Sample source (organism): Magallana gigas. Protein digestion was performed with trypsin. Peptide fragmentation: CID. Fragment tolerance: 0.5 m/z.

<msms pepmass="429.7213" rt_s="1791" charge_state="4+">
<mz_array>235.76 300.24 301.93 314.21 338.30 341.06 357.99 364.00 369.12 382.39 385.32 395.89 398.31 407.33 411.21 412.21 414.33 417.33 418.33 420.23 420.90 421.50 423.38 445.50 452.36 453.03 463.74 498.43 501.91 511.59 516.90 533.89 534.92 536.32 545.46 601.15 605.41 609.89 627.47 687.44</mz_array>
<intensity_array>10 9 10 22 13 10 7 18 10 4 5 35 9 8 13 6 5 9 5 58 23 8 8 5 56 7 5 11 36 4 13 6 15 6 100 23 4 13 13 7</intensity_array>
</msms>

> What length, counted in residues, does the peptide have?
It has 14 residues.

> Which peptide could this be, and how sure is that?
VRELEGELDSEQRR 0.99

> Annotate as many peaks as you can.
338.30 y(5)^2; 395.89 y(6)^2; 452.36 y(7)^2; 301.93 y(7)^3; 516.90 y(8)^2; 545.46 y(9)^2; 364.00 y(9)^3; 609.89 y(10)^2; 385.32 b(3); 498.43 b(4); 627.47 b(5); 407.33 b(7)^2; 463.74 b(8)^2; 398.31 b(7)-18^2; 314.21 b(5)^2 or y(2)-17

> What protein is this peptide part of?
Paramyosin (CGI_10025110, K1R1B3), residues 558 to 571 (other genes whose proteins hold it: 1).

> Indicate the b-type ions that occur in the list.
b3, b4, b5, b7 and b8.

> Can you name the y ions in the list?
y5, y6, y7, y8, y9 and y10.

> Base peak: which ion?
The peak at m/z 545.46 is the ion y(9)^2, which here means the last 9 residues (GELDSEQRR), charge 2+.